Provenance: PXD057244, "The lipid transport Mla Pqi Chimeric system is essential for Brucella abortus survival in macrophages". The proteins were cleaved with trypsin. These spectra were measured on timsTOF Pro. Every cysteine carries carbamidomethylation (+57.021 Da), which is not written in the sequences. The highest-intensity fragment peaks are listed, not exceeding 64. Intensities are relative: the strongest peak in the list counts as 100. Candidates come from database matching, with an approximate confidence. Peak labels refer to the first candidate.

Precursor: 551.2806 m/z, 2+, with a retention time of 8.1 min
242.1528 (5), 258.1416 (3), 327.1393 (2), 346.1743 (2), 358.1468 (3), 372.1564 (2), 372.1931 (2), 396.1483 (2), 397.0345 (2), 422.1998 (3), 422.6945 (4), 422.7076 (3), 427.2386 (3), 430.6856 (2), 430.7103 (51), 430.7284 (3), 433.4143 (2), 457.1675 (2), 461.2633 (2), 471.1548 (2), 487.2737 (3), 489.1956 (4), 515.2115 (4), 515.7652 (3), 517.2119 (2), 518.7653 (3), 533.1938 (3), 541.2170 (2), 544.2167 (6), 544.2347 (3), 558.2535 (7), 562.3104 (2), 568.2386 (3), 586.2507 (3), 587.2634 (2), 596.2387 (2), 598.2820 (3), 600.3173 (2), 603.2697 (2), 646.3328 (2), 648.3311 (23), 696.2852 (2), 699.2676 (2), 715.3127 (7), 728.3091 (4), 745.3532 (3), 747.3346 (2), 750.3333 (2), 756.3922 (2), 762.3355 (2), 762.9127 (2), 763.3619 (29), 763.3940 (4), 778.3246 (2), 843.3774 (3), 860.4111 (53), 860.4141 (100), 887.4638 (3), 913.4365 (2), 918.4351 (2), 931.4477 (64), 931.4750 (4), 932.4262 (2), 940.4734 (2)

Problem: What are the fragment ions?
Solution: {"648.3311": "y6", "763.3619": "y7", "860.4111": "y8", "430.7103": "y8^2", "931.4477": "y9", "515.7652": "y10^2", "242.1528": "b3", "258.1416": "y2-NH3", "745.3532": "y7-H2O", "843.3774": "y8-NH3", "422.1998": "y8-NH3^2", "913.4365": "y9-H2O", "515.2115": "internal PDSTN", "586.2507": "internal PDSTNA"}

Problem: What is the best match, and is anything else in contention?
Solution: AVAPDSTNAQK (confident)

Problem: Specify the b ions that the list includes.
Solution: b3.

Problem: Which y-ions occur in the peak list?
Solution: y6, y7, y8, y9 and y10.